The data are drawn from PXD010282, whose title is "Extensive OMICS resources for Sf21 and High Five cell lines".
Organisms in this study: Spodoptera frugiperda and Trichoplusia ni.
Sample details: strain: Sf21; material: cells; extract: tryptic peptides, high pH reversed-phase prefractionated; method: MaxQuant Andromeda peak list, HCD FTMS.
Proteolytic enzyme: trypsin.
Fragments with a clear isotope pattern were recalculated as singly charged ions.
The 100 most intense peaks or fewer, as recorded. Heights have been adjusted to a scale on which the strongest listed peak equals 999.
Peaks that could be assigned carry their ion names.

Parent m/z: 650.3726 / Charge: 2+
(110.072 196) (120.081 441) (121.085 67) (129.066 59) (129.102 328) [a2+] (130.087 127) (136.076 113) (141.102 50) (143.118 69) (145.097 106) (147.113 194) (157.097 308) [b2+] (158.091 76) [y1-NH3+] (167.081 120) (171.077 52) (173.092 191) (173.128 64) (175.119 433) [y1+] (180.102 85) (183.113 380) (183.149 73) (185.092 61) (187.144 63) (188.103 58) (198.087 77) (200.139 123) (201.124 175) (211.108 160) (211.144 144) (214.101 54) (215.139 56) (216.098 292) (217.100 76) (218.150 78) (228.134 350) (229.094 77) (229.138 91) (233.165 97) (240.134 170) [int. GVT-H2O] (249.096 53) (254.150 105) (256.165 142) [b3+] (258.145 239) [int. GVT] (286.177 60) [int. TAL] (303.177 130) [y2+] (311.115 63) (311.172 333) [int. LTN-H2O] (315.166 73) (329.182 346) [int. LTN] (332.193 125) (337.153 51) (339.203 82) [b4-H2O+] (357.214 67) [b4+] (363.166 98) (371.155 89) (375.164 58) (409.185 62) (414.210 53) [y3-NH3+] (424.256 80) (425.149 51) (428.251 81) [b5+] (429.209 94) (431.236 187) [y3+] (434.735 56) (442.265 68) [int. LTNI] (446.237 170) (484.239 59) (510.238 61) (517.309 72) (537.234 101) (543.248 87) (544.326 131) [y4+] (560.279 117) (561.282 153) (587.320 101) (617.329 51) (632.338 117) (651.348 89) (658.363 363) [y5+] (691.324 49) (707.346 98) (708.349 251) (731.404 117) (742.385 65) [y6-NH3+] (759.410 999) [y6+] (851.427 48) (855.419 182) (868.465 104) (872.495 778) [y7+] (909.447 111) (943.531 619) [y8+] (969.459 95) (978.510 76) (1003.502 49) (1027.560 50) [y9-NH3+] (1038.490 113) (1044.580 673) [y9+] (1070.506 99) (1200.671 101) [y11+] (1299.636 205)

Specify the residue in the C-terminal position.
Arginine (R).

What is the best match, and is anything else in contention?
  VGVTALTNIQQR: 0.99

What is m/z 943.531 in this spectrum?
What appears at m/z 943.531 is y8+, namely the last 8 residues (ALTNIQQR), charge 1+.

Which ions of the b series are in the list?
b2, b3, b4 and b5.

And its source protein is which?
carbonyl reductase (NADPH) (LOC118280647, A0A9R0DY52, Spodoptera frugiperda), residues 194 to 205; the same sequence is also encoded elsewhere (other genes: 1).

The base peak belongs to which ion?
m/z 759.410: y6+, the last 6 residues (TNIQQR), charge 1+.